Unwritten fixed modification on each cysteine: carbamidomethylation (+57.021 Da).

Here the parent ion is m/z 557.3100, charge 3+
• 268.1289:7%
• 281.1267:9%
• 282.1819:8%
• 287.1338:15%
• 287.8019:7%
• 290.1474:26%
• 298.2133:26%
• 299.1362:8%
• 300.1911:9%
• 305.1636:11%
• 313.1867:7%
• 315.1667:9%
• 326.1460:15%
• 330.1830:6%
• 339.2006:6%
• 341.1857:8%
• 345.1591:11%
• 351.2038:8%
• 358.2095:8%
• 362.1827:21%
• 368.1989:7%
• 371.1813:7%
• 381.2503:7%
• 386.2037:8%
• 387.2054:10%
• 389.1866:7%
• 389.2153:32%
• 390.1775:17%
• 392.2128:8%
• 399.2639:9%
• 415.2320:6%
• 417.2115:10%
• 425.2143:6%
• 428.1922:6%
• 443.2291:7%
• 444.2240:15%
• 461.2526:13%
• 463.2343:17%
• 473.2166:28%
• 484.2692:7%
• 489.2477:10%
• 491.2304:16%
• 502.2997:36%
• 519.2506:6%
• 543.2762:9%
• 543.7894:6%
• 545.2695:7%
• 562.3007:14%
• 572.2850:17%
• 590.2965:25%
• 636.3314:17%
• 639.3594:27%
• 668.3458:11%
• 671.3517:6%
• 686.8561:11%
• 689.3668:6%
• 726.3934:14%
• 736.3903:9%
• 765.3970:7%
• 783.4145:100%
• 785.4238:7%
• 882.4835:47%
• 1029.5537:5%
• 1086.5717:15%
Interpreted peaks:
290.1474	y2 +DR
389.2153	y3 +V
502.2997	y4 +L
639.3594	y5 +H
726.3934	y6 +S
783.4145	y7 +G
392.2128	y7++
882.4835	y8 +V
1029.5537	y9 +F
1086.5717	y10 +G
543.7894	y10++
636.3314	y13++ +GGA
686.8561	y14++ +T
736.3903	y15++ +V
298.2133	b3 +VVV
399.2639	b4 +T
765.3970	y7-H2O
381.2503	b4-H2O
282.1819	int. VVT-H2O
287.1338	int. TGGA
300.1911	int. VVT
315.1667	int. VTGG
Sequence: VVVTGGAGFVGSHLVDR - very strong, 99%
Formula: C74H120N22O22
Theoretical neutral mass: 1668.8948 Da
Mass error: +8.0 ppm
Explained intensity: 51%
Backbone bonds with an ion: 12 of 16
Order not fixed by the main ion series: G5-A7, D16-R17

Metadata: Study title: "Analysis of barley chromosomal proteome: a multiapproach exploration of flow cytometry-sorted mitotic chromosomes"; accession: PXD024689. Organism: Hordeum vulgare. Sample details: strain: Morex. The sample was digested using trypsin. What were the spectra measured on? maXis.